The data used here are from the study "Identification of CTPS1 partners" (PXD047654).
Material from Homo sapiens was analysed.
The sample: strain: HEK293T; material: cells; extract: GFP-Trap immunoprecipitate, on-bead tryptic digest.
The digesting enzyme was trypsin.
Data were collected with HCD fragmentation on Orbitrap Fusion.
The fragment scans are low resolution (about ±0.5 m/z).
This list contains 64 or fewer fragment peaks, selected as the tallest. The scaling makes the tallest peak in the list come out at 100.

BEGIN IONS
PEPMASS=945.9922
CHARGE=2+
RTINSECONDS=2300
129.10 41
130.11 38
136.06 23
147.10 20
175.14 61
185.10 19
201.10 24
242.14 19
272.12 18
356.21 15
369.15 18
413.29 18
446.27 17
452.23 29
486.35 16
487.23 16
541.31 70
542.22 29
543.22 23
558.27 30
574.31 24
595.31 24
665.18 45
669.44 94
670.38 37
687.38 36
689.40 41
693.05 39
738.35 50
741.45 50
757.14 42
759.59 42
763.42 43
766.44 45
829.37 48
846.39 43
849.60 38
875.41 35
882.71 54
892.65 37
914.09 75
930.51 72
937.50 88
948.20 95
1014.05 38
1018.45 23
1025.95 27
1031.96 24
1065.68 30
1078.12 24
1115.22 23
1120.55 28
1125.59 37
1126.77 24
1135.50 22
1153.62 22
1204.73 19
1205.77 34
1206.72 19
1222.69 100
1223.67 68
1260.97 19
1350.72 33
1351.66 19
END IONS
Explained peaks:
175.14	y1
1125.59	y12
1222.69	y13
1350.72	y14
201.10	b2
541.31	b5
669.44	b6
766.44	b7
1204.73	y13-H2O
846.39	b8-NH3 or y17 2+
542.22	b5 iso1
670.38	b6 iso1
1126.77	y12 iso1
1223.67	y13 iso1
1351.66	y14 iso1
Sequence: [Acetyl]-ASPSRQPPPGGSGLLQGSR, fairly confident, 90%
Mods: acetylation on the N-terminus; Elemental formula: C79H131N27O27; Error: -0.5 ppm; Explained intensity: 30%; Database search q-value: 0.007; Source protein: LysM and putative peptidoglycan-binding domain-containing protein 1 (LYSMD1, Q96S90); Position in protein: 2-20